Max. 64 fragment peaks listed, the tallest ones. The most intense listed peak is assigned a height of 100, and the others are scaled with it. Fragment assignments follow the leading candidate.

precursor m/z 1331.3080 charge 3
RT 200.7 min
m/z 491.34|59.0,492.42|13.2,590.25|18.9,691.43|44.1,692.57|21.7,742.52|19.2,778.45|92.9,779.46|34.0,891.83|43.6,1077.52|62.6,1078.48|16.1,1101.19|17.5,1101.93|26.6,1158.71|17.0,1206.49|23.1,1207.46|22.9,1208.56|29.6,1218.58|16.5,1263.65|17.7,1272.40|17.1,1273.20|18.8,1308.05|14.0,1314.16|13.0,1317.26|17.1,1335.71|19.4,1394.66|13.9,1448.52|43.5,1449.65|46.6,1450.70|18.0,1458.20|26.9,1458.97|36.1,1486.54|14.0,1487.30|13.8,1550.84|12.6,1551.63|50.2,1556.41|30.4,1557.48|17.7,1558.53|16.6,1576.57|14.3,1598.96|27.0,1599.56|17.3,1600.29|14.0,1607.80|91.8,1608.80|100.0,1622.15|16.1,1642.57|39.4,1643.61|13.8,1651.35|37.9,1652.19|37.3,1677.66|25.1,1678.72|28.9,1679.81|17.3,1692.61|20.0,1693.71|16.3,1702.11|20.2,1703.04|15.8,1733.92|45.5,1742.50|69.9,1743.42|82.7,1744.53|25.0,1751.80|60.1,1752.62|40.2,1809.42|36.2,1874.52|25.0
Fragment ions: y2 491.34 | y3 590.25 | y4 691.43 | y5 778.45 | y8 1077.52 | y9 1206.49 | y10 1335.71 | y11 1448.52 | y12 1576.57 | y13 1677.66 | y19²⁺ 1218.58 | y23²⁺ 1458.97 | y25²⁺ 1622.15 | b13 1556.41 | b18²⁺ 1101.93 | b20²⁺ 1208.56 | b21²⁺ 1272.40 | b24²⁺ 1458.20 | b25²⁺ 1486.54 | b26²⁺ 1551.63 | b27²⁺ 1607.80 | b28²⁺ 1651.35 | b29²⁺ 1702.11 | b30²⁺ 1751.80 | b21-H2O²⁺ 1263.65 | b27-H2O²⁺ 1598.96 | b30-H2O²⁺ or b14 1742.50 | y2+i 492.42 | y4+i 692.57 | y5+i 779.46 | y8+i 1078.48 | b13+i 1557.48
Interpretation: VAYTEADYYHTELWMEQALTQLEEGELSTVDK(+229.16)
Est. probability: 99%
PTMs: a TMT 6/10/11-plex tag on K32; Monoisotopic mass: 3990.8924 Da; Backbone bonds with an ion: 16 of 31

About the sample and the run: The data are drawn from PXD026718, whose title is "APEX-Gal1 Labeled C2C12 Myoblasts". Sample source (organism): Mus musculus. The study looks for cell-surface interaction partners of the glycan binding protein galectin-1 in mouse myoblasts, since these interactions influence myogenic differentiation. A proximity labeling (APEX) galectin-1 construct biotinylated nearby proteins, which were enriched on streptavidin and quantified by TMT-multiplexed LC-MS/MS. The sample: strain: C2C12; material: myoblast cells; treatment: APEX-galectin-1 proximity labeling; extract: streptavidin enrichment of biotinylated proteins. Enzymatic digestion was performed using trypsin. Fragment spectra were generated by CID and measured on Orbitrap Fusion. Low-resolution MS/MS; allow 0.5 m/z on fragment masses.